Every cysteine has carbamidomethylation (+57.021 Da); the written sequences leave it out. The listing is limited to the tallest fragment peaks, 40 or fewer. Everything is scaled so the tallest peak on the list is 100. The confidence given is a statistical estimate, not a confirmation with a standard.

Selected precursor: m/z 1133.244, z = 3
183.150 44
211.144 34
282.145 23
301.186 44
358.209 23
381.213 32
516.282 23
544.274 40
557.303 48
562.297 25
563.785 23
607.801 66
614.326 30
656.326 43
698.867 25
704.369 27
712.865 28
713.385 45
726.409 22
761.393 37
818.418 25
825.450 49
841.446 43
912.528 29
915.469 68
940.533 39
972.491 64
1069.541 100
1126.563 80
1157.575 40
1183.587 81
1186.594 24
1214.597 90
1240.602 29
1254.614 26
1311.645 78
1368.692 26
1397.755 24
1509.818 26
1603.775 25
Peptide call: unknown
Measured neutral mass: 3396.710 Da

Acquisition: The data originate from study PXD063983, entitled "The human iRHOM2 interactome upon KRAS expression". The biological source of the sample is Homo sapiens. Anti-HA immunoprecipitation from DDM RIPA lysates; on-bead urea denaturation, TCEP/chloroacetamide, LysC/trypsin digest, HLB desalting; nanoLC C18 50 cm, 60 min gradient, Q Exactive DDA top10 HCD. Conditions of this sample: material: cells (anti-HA immunoprecipitate); genotype: HA-iRhom2 wild type; treatment: KRAS G12V expression; medium: DMEM high glucose with 10% FBS; extract: anti-HA pull-down, on-bead tryptic digest. Proteolysis was carried out with trypsin. Measured on Q Exactive (HCD).